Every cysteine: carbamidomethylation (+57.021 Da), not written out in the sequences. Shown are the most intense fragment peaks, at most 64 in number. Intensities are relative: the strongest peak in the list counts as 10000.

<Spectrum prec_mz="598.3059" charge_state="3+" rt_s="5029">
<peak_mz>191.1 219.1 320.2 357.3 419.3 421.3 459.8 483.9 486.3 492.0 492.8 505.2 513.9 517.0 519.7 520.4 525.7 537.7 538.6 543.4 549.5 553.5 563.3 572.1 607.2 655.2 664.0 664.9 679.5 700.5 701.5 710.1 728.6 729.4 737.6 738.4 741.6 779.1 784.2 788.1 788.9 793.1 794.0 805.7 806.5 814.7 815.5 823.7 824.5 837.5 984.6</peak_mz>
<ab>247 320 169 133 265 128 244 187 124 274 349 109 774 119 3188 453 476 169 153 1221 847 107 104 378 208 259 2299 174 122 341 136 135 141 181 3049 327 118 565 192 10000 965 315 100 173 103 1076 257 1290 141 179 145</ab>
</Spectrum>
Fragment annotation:
700.5  y6+
419.3  y7++
492.8  y8++
607.2  y10++
664.0  y11++
737.6  y12++
492.0  y12+++
788.1  y13++
525.7  y13+++
823.7  y14++
219.1  b2+
779.1  y13-H2O++
519.7  y13-H2O+++
543.4  y14-H2O+++
191.1  a2+
549.5  y9++ or y14+++
701.5  y6+ isotope
Candidate: FATFNDIFHTNQPLK, very high
Calculated monoisotopic mass: 1791.8944 Da | Precursor error: +0.8 ppm | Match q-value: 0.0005 | From protein: Lipoprotein B (mhp390, Q600R4) | Residues: 400-414 | Order taken from the database: D6-I7, T10-K15

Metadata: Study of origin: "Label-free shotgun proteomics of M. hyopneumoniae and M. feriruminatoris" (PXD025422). The study covers Mesomycoplasma hyopneumoniae 232 and Mycoplasma feriruminatoris. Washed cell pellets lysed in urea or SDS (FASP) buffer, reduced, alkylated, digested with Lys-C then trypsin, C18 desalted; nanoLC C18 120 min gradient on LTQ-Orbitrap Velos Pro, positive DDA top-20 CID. Sample details: strain: 232; material: cells; medium: Hayflick medium without glucose with 0.5% sodium pyruvate; time: 48 h growth. Protein digestion was performed with trypsin. Mass spectrometer: LTQ Orbitrap Velos. Fragmentation method: CID. MS2 resolution: low (0.5 m/z tolerance).